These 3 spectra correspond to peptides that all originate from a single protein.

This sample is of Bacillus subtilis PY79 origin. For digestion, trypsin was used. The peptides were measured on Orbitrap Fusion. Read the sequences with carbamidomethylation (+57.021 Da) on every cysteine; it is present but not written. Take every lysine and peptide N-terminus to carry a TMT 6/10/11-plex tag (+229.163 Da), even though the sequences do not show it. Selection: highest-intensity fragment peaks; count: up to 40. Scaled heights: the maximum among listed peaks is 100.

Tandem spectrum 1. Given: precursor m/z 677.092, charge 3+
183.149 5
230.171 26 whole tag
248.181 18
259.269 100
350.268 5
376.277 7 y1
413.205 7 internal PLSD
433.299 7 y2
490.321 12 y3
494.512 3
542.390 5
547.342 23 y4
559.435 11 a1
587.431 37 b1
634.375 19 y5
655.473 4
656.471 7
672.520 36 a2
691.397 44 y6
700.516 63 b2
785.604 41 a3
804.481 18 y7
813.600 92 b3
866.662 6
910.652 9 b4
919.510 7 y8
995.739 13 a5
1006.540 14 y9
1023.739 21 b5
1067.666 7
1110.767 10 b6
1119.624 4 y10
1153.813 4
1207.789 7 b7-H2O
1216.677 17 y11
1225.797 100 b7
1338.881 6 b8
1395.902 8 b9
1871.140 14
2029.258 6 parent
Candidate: KLLPLSDLGSGGGK
Certainty: very strong, 99%
Close rivals: none

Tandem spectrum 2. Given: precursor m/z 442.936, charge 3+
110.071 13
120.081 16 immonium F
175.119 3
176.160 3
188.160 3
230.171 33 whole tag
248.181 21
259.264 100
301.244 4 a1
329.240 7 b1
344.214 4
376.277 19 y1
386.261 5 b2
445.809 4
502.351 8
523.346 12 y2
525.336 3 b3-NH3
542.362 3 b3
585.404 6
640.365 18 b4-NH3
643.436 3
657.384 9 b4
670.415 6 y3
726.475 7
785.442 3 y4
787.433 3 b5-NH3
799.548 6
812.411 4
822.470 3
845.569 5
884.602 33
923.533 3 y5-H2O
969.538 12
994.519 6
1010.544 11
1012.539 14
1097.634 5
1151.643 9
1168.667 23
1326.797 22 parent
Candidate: VGRDFFK
Certainty: very strong, 99%
Close rivals: none

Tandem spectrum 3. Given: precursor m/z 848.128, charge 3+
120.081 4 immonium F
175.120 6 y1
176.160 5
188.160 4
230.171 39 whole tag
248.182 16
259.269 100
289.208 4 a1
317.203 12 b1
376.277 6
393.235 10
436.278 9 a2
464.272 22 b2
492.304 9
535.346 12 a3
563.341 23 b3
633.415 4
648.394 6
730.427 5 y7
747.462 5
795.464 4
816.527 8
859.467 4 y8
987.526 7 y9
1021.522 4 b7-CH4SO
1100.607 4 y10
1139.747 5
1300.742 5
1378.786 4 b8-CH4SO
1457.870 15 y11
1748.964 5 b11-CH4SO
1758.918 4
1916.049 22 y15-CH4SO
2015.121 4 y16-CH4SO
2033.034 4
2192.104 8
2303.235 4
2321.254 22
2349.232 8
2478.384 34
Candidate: SFVPYM[Oxidation]DKIQEVVSNVGR
Certainty: very strong, 99%
Close rivals: none

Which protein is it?
ATP synthase gamma chain (atpG, P37810).

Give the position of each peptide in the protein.
SFVPYMDKIQEVVSNVGR (41-58), VGRDFFK (121-127), KLLPLSDLGSGGGK (187-200).

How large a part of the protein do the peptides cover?
Coverage: 39 of 287 residues, 14%.